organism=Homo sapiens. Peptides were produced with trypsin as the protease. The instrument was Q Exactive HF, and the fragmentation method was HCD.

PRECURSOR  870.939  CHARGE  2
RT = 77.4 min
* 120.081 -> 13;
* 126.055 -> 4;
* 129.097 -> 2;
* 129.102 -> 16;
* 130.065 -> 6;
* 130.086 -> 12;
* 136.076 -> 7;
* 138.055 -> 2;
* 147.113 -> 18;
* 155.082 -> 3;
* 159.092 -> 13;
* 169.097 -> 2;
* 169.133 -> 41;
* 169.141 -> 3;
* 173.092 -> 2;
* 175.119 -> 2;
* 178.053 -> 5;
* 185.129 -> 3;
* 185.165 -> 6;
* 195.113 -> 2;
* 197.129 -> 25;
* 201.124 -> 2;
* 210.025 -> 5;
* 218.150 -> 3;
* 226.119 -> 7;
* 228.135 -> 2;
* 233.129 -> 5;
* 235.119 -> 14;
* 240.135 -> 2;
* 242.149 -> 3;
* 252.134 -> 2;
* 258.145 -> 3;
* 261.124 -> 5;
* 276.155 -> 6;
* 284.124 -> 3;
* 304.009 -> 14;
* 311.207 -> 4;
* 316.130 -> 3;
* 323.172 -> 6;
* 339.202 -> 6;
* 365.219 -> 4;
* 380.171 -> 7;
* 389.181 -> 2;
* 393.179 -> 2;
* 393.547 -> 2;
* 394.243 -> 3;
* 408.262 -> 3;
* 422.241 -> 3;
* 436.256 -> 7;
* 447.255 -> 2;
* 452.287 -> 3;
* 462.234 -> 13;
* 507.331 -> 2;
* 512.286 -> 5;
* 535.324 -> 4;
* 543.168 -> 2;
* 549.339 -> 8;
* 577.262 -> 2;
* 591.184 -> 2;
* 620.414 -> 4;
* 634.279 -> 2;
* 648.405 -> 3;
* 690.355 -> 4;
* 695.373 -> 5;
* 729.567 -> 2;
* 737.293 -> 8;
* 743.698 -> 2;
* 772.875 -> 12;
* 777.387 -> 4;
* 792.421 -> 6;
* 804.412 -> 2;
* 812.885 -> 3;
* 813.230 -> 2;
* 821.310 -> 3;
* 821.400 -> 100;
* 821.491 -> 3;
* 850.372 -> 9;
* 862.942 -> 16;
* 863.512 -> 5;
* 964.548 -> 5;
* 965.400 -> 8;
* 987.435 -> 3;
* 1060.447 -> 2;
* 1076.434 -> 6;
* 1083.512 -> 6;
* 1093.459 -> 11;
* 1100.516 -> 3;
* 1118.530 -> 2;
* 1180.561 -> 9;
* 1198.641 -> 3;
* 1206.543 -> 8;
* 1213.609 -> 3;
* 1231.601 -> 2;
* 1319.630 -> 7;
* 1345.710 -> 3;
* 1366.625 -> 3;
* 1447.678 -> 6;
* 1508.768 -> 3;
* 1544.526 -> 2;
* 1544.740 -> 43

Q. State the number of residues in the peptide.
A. 16 amino acid residues.

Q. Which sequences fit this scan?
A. {"VPPGALIQDICGDWEK": "99%"}

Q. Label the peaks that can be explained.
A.
129.102 → y1-H2O+
130.086 → y1-NH3+
147.113 → y1+
155.082 → PG internal
159.092 → immonium W
169.133 → a2+
185.129 → AL internal
195.113 → PP internal
197.129 → b2+
226.119 → PGA internal
242.149 → IQ internal
252.134 → PPG internal
258.145 → y2-H2O+
276.155 → y2+
316.130 → WE internal
323.172 → PPGA internal
339.202 → PGAL internal
394.243 → a5+
422.241 → b5+
436.256 → PPGAL internal
452.287 → PGALI internal
462.234 → y3+
507.331 → a6+
535.324 → b6+
549.339 → PPGALI internal
577.262 → y4+
620.414 → a7+
634.279 → y5+
648.405 → b7+
737.293 → y6+
772.875 → y14++
812.885 → y15-NH3++
821.400 → y15++
850.372 → y7+
965.400 → y8+
1076.434 → y9-NH3+
1093.459 → y9+
1206.543 → y10+
1319.630 → y11+
1447.678 → y13+
1544.740 → y14+

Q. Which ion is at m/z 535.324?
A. The ion b6+ accounts for m/z 535.324: the first 6 residues (VPPGAL), charge 1+.

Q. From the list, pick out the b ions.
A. b2, b5, b6 and b7.

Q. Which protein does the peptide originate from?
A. NACHT, LRR and PYD domains-containing protein 7 (NLRP7, Q8WX94), residues 260 to 275.